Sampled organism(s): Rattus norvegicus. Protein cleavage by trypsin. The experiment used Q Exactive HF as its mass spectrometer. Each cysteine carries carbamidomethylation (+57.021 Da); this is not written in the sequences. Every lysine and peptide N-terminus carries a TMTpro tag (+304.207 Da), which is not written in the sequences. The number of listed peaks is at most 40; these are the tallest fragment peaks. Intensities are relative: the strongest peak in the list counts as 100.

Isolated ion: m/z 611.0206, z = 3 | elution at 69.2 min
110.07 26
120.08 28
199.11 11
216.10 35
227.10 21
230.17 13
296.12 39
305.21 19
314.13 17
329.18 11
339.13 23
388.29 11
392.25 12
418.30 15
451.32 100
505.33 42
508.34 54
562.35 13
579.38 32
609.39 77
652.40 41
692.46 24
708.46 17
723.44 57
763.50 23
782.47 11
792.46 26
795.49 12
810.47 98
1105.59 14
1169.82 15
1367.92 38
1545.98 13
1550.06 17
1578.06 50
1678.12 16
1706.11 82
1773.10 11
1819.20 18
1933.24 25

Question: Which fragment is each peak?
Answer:
m/z 451.32: y1 +K
m/z 508.34: y2 +G
m/z 609.39: y3 +T
m/z 708.46: y4 +V
m/z 795.49: y5 +S
m/z 392.25: b1 +S
m/z 505.33: b2 +I
m/z 652.40: b3 +F
m/z 723.44: b4 +A
m/z 810.47: b5 +S
m/z 792.46: b5-H2O
m/z 1105.59: b8-H2O
m/z 782.47: a5
m/z 199.11: internal-PE-CO
m/z 227.10: internal-PE
m/z 296.12: internal-SPE-H2O
m/z 314.13: internal-SPE
m/z 120.08: imm F
m/z 305.21: intact tag

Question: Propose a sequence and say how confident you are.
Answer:
#1 SIFASPESVTGK: 99%

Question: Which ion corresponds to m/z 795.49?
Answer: The ion observed at m/z 795.49 is y5. It represents the last 5 residues (SVTGK), charge 1+.

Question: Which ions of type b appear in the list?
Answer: b1, b2, b3, b4 and b5.

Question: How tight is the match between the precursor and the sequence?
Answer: The calculated value is m/z 611.0201, and the resulting error is +0.9 ppm.

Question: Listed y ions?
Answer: y1, y2, y3, y4 and y5.